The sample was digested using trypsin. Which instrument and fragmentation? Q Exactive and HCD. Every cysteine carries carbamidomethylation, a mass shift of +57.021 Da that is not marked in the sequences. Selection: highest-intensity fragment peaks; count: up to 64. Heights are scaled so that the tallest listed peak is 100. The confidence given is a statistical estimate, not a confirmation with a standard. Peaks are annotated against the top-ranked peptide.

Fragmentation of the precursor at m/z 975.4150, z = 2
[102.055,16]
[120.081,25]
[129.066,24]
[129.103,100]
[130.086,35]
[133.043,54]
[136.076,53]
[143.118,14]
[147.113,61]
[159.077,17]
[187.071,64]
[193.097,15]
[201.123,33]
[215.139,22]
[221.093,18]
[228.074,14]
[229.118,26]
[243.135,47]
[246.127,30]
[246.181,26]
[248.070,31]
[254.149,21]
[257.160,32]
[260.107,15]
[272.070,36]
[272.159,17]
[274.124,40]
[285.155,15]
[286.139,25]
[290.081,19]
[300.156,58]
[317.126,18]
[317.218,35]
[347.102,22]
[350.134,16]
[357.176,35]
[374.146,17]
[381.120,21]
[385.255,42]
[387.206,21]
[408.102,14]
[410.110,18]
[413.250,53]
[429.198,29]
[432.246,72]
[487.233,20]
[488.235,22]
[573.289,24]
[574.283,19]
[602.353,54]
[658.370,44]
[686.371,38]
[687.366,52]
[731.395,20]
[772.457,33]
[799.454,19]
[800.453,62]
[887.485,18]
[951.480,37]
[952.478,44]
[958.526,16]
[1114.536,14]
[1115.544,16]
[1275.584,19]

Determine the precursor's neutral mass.
1948.815 Da, found by subtracting 1.00728 from the m/z and multiplying the difference by 2.

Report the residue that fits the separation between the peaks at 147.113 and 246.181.
It works out to 99.068, which fits valine (V) (residue mass 99.068).

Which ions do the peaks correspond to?
imm E (102.055), y1-H2O+ (129.103), y1-NH3+ (130.086), imm C(cam) (133.043), imm Y (136.076), y1+ (147.113), a2+ (159.077), b2+ (187.071), y2+ (246.181), a3+ (272.159), internal GID (286.139), b3+ (300.156), y3+ (317.218), internal GYE (350.134), internal GIDA (357.176), internal CYG (381.120), internal CSC (408.102), b4+ (429.198), y4+ (432.246), y6+ (602.353), y7+ (731.395), y9+ (951.480), y9+ 13C (952.478), y10+ (1114.536), y10+ 13C (1115.544)

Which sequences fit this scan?
* ADIECSCYGYEGIDAVK, probability 0.99